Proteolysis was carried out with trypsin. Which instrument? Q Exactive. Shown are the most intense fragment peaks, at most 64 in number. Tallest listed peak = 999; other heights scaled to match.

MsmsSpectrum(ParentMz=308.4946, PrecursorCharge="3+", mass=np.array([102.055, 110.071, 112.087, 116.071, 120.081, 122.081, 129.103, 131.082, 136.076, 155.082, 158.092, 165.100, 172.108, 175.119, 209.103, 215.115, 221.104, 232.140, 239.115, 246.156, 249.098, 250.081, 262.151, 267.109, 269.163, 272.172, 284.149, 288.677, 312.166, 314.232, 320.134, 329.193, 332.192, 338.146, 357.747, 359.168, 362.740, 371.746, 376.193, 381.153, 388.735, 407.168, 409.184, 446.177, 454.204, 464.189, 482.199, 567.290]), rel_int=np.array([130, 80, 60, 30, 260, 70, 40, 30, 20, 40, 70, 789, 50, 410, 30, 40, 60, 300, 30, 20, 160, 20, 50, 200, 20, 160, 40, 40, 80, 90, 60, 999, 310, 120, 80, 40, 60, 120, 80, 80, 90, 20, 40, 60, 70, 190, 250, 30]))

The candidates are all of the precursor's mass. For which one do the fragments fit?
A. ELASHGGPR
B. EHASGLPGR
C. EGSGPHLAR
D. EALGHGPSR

Candidate B: EHASGLPGR.

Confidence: 0.99
Assigned peaks: 102.06 a1; 110.07 H immonium; 112.09 R-17 immonium; 155.08 internal-PG; 158.09 y1-17; 165.10 y3^2+; 175.12 y1; 209.10 internal-HA; 215.12 y2-17; 232.14 y2; 239.12 a2; 249.10 b2-18; 267.11 b2; 312.17 y3-17; 320.13 b3-18; 329.19 y3; 338.15 b3; 407.17 b4-18; 454.20 a5; 464.19 b5-18; 482.20 b5